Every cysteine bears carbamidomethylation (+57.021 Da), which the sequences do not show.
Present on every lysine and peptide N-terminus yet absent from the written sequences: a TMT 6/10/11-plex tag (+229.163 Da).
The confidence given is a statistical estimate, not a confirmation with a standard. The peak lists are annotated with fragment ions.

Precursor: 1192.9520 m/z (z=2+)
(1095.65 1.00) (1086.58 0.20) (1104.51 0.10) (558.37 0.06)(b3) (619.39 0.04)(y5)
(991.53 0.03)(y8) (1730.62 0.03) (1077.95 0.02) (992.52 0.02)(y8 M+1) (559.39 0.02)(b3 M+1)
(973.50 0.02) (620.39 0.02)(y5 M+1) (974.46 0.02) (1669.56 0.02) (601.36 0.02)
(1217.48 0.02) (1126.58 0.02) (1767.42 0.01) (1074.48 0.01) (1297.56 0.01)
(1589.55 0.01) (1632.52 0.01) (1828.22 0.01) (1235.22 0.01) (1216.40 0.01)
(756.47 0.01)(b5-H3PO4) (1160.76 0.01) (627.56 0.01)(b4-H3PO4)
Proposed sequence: RGDS(+79.97)ES(+79.97)EEDEQDSEEVR [40%] or RGDS(+79.97)ESEEDEQDS(+79.97)EEVR [35%] or RGDSES(+79.97)EEDEQDS(+79.97)EEVR [10%]
The doubt is over which residue is modified.
Protein match: Splicing factor C9orf78 (C9orf78, Q9NZ63)
Residues: 12-28
Species: Homo sapiens
Neutral mass: 2383.889 Da

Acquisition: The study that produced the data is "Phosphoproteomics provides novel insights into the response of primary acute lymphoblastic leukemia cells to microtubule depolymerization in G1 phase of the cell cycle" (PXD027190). Species of origin: Homo sapiens. The sample: strain: ALL-5 primary acute lymphoblastic leukemia cells; material: cells (G1 phase, elutriated); health: acute lymphoblastic leukemia; medium: Iscove's Modified Dulbecco's Medium with supplements; extract: phosphopeptide enriched (TiO2 and Fe-NTA). The proteins were cleaved with trypsin. Spectrometer: Orbitrap Fusion Lumos. Fragment masses are of low resolution, good to about 0.5 m/z.